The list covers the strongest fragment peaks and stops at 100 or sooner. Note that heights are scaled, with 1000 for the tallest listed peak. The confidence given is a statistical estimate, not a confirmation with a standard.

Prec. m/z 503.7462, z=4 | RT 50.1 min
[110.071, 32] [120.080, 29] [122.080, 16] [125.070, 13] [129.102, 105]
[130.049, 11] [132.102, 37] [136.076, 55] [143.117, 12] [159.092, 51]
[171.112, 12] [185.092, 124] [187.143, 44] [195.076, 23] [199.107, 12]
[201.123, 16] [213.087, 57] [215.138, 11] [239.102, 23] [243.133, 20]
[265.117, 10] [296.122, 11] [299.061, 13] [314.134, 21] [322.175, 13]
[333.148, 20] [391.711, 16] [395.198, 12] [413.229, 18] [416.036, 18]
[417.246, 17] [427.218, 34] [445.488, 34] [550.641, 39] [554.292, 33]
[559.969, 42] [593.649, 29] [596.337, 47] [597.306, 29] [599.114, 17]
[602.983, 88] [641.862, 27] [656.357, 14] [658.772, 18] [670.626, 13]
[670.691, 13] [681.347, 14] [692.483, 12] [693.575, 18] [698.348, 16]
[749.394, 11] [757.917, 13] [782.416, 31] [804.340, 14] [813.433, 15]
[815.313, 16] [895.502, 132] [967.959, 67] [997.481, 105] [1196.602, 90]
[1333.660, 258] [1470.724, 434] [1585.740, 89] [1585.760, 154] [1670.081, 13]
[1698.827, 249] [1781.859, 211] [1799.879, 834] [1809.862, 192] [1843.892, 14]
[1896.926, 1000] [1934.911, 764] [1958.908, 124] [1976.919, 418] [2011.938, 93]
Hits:
1. DPTLDHHWDLWKKTYG, probability 0.99
Modified residues: none | Precursor mass error: -1.5 ppm | Intensity explained: 59% | Cleavages seen: 11 of 15 | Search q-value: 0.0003 | Measured neutral mass: 2010.956 Da | Order taken from the database: W8-D9, K12-T14, Y15-G16
Fragment ions:
110.071	immonium H
136.076	immonium Y
159.092	immonium W
171.112	internal PT-CO
185.092	a2
187.143	internal TL-CO
195.076	b2-H2O
199.107	internal PT
213.087	b2
215.138	internal TL
239.102	y2
265.117	internal TY
296.122	b3-H2O
314.134	b3
391.711	y6(2+)
427.218	b4
596.337	y5
782.416	y6
895.502	y7
1196.602	y9
1333.660	y10
1470.724	y11
1585.760	y12
1698.827	y13
1781.859	y14-H2O
1799.879	y14
1896.926	y15

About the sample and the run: Source organism: Bos taurus. Digestion protocol: none (no protease).